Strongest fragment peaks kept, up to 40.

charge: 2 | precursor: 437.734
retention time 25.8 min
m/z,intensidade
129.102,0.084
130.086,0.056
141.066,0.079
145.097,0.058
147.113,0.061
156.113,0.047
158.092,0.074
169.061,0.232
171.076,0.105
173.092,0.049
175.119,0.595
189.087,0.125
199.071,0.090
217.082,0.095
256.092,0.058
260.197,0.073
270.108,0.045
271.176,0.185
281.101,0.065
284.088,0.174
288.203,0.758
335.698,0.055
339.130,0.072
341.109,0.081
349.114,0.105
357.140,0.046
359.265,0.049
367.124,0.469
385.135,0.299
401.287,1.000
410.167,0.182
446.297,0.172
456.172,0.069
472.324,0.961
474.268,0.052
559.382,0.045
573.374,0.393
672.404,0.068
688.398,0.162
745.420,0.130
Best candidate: Q(+0.98)GDTAILR (99%)
Mods: deamidation on Q1
Formula: C36H63N11O14
Monoisotopic mass: 873.4556 Da
Share of listed intensity explained: 73%
Bonds covered: 7 of 7
From protein: Limbic system-associated membrane protein (LSAMP, Q13449)
Organism: Homo sapiens
Fragment matches:
- 145.097: internal-TA-CO
- 158.092: y1-NH3
- 169.061: b2-H2O
- 173.092: internal-TA
- 175.119: y1
- 189.087: internal-DT-CO
- 199.071: internal-DT-H2O
- 217.082: internal-DT
- 271.176: y2-NH3
- 284.088: b3-H2O
- 288.203: y2
- 335.698: y6-H2O++
- 385.135: b4-H2O
- 401.287: y3
- 456.172: b5-H2O
- 472.324: y4
- 573.374: y5
- 688.398: y6
- 745.420: y7

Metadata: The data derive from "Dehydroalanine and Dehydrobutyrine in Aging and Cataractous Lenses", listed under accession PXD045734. Source species: Homo sapiens. The sample: material: lens fiber cells; extract: urea-insoluble fraction. The proteins had been digested by trypsin. Acquisition: HCD on Q Exactive.